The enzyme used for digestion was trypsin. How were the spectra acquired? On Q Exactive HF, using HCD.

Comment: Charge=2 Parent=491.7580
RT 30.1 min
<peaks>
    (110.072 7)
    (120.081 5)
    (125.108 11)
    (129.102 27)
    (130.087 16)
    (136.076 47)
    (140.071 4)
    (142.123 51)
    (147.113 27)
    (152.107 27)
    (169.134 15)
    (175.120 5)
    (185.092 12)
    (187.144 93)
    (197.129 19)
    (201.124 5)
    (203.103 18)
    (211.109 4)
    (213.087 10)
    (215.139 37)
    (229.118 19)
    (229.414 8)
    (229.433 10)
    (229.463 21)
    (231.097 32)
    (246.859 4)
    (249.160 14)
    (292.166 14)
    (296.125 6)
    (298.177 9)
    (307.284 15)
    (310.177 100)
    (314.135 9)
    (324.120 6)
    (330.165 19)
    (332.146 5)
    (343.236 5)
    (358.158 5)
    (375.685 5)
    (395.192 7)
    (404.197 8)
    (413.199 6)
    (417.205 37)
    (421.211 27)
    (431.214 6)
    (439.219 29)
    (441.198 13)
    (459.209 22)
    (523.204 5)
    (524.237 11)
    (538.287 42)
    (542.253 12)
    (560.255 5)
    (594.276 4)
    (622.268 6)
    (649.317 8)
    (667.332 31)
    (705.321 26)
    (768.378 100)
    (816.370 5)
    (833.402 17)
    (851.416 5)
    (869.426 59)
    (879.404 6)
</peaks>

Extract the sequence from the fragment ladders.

Precursor: m/z 491.7580; charge: 2+; neutral mass: 981.501 Da.

y ladder (C-terminus first), start = water + proton (19.018):
y1 147.113: +128.095 = K
y2 310.177: +163.064 = Y
y3 439.219: +129.042 = E
y4 538.287: +99.068 = V
y5 667.332: +129.045 = E
y6 768.378: +101.046 = T
y7 869.426: +101.048 = T
Mass difference, last y ion to MH+: 113.08 = L/I

The matched peptide reads LTTEVEYK and has a calculated mass of 981.502 Da. Note that the steps do not separate L from I.

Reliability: 0.99
Peaks accounted for: 129.102: y1-H2O; 130.087: y1-NH3; 136.076: immonium Y; 147.113: y1; 185.092: internal-TT-H2O; 187.144: a2; 197.129: b2-H2O; 201.124: internal-EV-CO; 203.103: internal-TT; 211.109: internal-EV-H2O; 213.087: internal-TE-H2O; 215.139: b2; 229.118: internal-EV; 231.097: internal-TE; 292.166: y2-H2O; 298.177: b3-H2O; 310.177: y2; 314.135: internal-TTE-H2O; 330.165: internal-TEV; 332.146: internal-TTE; 358.158: internal-EVE; 375.685: y6-H2O²⁺; 421.211: y3-H2O; 431.214: internal-TTEV; 439.219: y3; 459.209: internal-TEVE; 538.287: y4; 649.317: y5-H2O; 667.332: y5; 768.378: y6; 851.416: y7-H2O; 869.426: y7